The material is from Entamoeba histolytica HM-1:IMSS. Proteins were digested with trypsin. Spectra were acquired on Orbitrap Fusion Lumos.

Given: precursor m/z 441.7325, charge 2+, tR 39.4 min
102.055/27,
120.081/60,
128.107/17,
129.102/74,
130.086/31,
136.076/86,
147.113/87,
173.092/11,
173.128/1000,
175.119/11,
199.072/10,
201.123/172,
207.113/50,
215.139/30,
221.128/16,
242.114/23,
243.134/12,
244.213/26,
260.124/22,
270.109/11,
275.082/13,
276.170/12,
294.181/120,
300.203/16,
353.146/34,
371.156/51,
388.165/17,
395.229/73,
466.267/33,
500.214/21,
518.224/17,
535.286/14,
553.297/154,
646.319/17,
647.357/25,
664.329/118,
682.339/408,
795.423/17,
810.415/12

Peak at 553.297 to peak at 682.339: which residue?
The step is 129.042; glutamate (E) has residue mass 129.043 and matches it.

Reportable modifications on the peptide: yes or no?
Modifications to report: none.

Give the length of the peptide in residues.
8 residues.

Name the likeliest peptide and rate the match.
1. SLESATFK: 0.99

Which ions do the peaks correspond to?
Imm-E (102.06), Imm-F (120.08), y1-18 (129.10), y1-17 (130.09), y1 (147.11), int. AT (173.09), a2 (173.13), b2 (201.12), int. LE-28 (215.14), int. SAT-18 (242.11), int. LE (243.13), int. SAT (260.12), y2-18 (276.17), y2 (294.18), y3 (395.23), y4 (466.27), y5-18 (535.29), y5 (553.30), y6-18 (664.33), y6 (682.34), y7 (795.42)

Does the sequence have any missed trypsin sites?
It has none.